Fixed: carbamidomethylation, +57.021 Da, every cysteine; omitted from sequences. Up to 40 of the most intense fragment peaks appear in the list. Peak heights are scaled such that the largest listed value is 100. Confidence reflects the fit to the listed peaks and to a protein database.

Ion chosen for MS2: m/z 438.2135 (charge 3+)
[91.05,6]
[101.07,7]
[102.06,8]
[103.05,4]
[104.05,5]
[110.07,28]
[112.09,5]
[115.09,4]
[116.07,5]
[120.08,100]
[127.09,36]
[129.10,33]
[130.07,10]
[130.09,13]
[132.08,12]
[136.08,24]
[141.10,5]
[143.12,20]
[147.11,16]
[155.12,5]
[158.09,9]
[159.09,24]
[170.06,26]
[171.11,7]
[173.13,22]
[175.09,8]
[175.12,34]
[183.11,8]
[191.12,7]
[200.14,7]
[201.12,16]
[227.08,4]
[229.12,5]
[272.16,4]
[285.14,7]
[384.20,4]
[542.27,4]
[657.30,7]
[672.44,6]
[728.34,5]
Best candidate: WGIDLASEHER, probability 0.90
Elemental formula: C57H85N17O19
Calculated mass: 1311.6208 Da
Error: -1.6 ppm
Backbone bonds with an ion: 3 of 10
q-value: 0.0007
Neutral mass: 1311.619 Da
Fragment ions: y1 175.12; immonium H 110.07; immonium W 159.09; y1-NH3 158.09; immonium E 102.06; y5 657.30; y6 728.34; immonium R-NH3 112.09

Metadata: The digestion used trypsin. Note that fragmentation was by HCD.